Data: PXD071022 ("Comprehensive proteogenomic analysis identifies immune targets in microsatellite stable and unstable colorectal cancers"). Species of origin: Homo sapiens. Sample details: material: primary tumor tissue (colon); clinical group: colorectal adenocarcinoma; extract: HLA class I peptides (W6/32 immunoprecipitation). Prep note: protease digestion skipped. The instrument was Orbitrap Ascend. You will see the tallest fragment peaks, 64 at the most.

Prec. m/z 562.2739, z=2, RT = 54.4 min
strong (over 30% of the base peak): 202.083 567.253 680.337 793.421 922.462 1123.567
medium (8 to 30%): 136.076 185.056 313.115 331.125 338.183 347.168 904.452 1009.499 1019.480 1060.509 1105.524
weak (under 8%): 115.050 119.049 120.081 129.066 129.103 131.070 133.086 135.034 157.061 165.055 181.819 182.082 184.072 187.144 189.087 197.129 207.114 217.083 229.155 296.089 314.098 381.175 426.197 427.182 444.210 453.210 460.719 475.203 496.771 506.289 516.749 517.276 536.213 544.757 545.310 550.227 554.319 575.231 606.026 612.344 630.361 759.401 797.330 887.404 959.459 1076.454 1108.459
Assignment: NSELLNDRY
Confidence: almost certain, 99%
Mods: none; Precursor mass error: +2.4 ppm; Matched intensity: 66%; Bond coverage: 8 of 8; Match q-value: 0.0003; Precursor neutral mass: 1122.533 Da
Fragment ions: 793.421 (y6), 680.337 (y5), 922.462 (y7), 567.253 (y4), 202.083 (b2), 331.125 (b3), 904.452 (y7-H2O), 136.076 (imm. Y), 1009.499 (y8), 338.183 (y2), 185.056 (b2-NH3), 313.115 (b3-H2O), 453.210 (y3), 444.210 (b4), 314.098 (b3-NH3), 217.083 (int SE), 426.197 (b4-H2O), 182.082 (y1), 189.087 (int SE-CO), 184.072 (b2-H2O), 427.182 (b4-NH3), 550.227 (y4-NH3)